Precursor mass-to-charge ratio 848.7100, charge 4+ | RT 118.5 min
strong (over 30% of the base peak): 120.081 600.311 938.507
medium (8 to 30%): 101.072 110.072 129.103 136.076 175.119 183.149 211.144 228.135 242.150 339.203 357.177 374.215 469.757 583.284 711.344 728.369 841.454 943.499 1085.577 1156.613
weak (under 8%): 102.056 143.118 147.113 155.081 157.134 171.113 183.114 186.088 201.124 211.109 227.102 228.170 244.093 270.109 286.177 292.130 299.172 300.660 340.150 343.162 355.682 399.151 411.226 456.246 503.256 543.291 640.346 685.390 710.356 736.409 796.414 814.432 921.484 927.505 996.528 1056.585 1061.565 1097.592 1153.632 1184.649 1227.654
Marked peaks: 175.12 = y1 +R, 374.22 = y3 +AQ, 503.26 = y4 +E, 600.31 = y5 +P, 300.66 = y5^2, 728.37 = y6 +Q, 841.45 = y7 +L, 938.51 = y8 +P, 469.76 = y8^2, 1085.58 = y9 +F, 543.29 = y9^2, 1156.61 = y10 +A, 228.14 = b2 +IN, 357.18 = b3 +E, 456.25 = b4 +V, 685.39 = b6 +KT, 814.43 = b7 +E, 1061.57 = b19^2, 1153.63 = b21^2 +LA, 583.28 = y5-17, 710.36 = y6-18, 711.34 = y6-17, 355.68 = y6-18^2, 921.48 = y8-17, 211.11 = b2-17, 340.15 = b3-17, 796.41 = b7-18, 143.12 = internal GL-28, 171.11 = internal GL, 183.11 = internal IS-18, 183.15 = internal PL-28, 186.09 = internal QG, 201.12 = internal IS, 211.14 = internal PL, 227.10 = internal PE, 228.17 = internal VK, 242.15 = internal LQ, 244.09 = internal NE, 299.17 = internal LQG, 339.20 = internal PLQ, 343.16 = internal NEV, 101.07 = imm Q, 102.06 = imm E, 110.07 = imm H, 120.08 = imm F
Matches:
  INEVKTEISVESKHQTLQGLAFPLQPEAQR at M+1 (0.90)
Modifications: none
Chemical formula: C149H244N42O48
Monoisotopic mass: 3389.7943 Da
Intensity explained: 85%
Taxon: Homo sapiens
Precursor neutral mass: 3390.811 Da (M+1 peak)
Residues the ladder does not order: I1-N2, K5-T6, I8-G19, A28-Q29

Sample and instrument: Sample from Homo sapiens. Recorded for this sample: material: peripheral blood mononuclear cells; treatment: inflammatory stimulation; extract: nuclear proteins; method: Q Exactive LC-MS/MS. Digestion protease: trypsin. Fragmentation used: HCD.